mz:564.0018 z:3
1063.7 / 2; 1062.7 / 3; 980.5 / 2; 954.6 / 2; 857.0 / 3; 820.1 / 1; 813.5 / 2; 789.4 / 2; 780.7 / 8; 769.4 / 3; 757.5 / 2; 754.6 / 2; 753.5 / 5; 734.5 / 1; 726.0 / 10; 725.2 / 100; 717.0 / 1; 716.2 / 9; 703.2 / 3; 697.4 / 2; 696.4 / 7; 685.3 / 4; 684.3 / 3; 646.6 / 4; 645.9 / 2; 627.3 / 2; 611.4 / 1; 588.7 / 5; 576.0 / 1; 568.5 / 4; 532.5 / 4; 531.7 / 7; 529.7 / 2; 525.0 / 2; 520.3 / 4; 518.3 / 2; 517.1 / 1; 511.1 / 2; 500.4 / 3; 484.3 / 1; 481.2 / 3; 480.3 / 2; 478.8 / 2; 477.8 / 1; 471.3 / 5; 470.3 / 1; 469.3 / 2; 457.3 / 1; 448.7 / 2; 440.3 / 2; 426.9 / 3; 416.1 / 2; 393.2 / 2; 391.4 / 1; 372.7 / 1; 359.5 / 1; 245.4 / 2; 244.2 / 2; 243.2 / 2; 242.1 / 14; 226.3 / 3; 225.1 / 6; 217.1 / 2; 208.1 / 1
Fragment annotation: y5 at 568.5 | y7 at 753.5 | y8^2 at 426.9 | y10 at 1062.7 | b2 at 242.1 | y14-H2O^2 at 716.2 | y15-NH3^2 at 780.7 | b2-NH3 at 225.1 | y14^2 or b7 at 725.2 | y7 isotope at 754.6 | y10 isotope at 1063.7
Hits:
* LQGTDIPLVGKVPQPK - 99%
Modified residues: none | Formula: C77H132N20O22 | Mass error: +0.6 ppm | Bond coverage: 5 of 15 | Precursor neutral mass: 1688.984 Da

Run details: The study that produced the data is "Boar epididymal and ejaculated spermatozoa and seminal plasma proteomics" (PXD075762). Source organism: Sus scrofa domesticus. Conditions of this sample: strain: Pietrain; material: epididymal spermatozoa; health: mature fertile; fraction: gel band 18; extract: SDS extraction, SDS-PAGE in-gel tryptic digest. Digestion: trypsin. The mass spectrometer used was LTQ Orbitrap Velos, with CID as the fragmentation method. Low-resolution MS/MS; allow 0.5 m/z on fragment masses.